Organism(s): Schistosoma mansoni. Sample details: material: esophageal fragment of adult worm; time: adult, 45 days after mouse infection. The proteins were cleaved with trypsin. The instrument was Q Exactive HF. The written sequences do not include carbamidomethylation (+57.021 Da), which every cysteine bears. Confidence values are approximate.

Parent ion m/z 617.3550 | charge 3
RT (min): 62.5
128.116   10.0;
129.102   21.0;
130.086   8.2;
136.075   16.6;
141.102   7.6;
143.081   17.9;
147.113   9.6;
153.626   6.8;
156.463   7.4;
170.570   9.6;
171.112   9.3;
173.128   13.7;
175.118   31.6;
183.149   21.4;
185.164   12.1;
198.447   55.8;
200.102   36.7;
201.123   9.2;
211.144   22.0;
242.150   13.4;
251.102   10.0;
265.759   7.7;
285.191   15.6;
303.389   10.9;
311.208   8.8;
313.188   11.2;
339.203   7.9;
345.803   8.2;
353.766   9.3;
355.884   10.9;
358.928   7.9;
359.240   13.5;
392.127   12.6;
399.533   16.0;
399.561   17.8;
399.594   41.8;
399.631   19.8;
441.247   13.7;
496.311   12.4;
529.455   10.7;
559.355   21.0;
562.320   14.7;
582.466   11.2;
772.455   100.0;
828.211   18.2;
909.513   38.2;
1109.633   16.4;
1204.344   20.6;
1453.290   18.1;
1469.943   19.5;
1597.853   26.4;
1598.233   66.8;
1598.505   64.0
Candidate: AAGLAPLFTVHPISQTVK
Confidence in the match: highly likely
PTMs: none
Chemical formula: C86H140N22O23
Mass error: -1.6 ppm
Intensity explained: 30%
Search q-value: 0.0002
What each peak is: y1+ 147.113; y5+ 562.320; y7+ 772.455; y8+ 909.513; y10+ 1109.633; b2+ 143.081; b3+ 200.102; b4+ 313.188; y1-H2O+ 129.102; y1-NH3+ 130.086; a4+ 285.191; internal-AGL 242.150; internal-GLAP 339.203